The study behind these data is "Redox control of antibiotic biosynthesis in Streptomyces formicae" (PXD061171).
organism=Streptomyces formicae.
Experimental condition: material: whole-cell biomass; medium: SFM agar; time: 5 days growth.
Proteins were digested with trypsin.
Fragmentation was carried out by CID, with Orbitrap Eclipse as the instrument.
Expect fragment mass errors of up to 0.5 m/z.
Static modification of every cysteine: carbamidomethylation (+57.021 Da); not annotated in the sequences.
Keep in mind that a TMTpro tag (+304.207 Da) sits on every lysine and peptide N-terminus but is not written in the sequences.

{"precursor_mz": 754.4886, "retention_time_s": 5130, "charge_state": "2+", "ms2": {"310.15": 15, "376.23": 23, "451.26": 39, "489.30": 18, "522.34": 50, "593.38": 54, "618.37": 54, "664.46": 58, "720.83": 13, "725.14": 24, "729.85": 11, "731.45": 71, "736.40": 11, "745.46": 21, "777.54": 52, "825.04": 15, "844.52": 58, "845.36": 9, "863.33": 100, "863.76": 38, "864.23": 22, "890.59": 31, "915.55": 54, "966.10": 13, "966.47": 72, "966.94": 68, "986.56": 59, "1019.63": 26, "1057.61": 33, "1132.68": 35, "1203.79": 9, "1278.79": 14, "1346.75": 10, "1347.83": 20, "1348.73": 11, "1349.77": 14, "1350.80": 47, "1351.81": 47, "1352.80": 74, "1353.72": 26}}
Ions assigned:
376.23  b1+
451.26  y1+
489.30  b2+
522.34  y2+
593.38  y3+
618.37  b3+
664.46  y4+
731.45  b4+
745.46  p-H2O++
777.54  y5+
844.52  b5+
845.36  b5+ isotope
890.59  y6+
915.55  b6+
986.56  b7+
1019.63  y7+
1057.61  b8+
1132.68  y8+
First choice: ALEIIAAAK
Assignment confidence: 99%
Lower-ranked matches: none
Formula: C57[13C]14H124N12[15N]4O18
Calculated monoisotopic mass: 1506.9631 Da
Precursor mass error: -0.3 ppm
Matched intensity: 53%
Backbone bonds with an ion: 8 of 8
Species: Streptomyces formicae
Order taken from the database: none